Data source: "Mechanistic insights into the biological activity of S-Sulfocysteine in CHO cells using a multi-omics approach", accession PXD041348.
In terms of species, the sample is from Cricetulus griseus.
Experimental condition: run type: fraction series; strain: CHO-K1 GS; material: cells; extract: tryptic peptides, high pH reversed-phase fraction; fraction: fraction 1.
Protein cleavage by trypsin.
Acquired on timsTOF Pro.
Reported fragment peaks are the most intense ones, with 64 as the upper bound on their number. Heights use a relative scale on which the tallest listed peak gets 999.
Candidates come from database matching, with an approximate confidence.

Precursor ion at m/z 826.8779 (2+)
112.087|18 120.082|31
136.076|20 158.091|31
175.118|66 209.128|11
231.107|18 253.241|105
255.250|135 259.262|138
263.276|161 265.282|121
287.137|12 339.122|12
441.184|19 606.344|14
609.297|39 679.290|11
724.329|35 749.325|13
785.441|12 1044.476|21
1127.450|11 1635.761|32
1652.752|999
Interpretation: [TMTpro]-YSC[Carbamidomethyl]VDDSAFER 90%
Modified residues: a TMTpro tag on the N-terminus and carbamidomethylation on C3; Error: -3.6 ppm; Share of listed intensity explained: 61%; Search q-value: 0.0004; Protein match: mRNA (2'-O-methyladenosine-N(6)-)-methyltransferase (Pcif1, G3H8V3); Location: 576-586
Matched peaks:
112.087|18 [Imm-R-NH3] 120.082|31 [Imm-F]
136.076|20 [Imm-Y] 158.091|31 [y1-NH3]
175.118|66 [y1] 209.128|11 [?]
231.107|18 [?] 253.241|105 [?]
255.250|135 [?] 259.262|138 [?]
263.276|161 [?] 265.282|121 [?]
287.137|12 [y2-NH3] 339.122|12 [?]
441.184|19 [?] 606.344|14 [?]
609.297|39 [y5] 679.290|11 [?]
724.329|35 [y6] 749.325|13 [?]
785.441|12 [?] 1044.476|21 [b6]
1127.450|11 [?] 1635.761|32 [?]
1652.752|999 [precursor]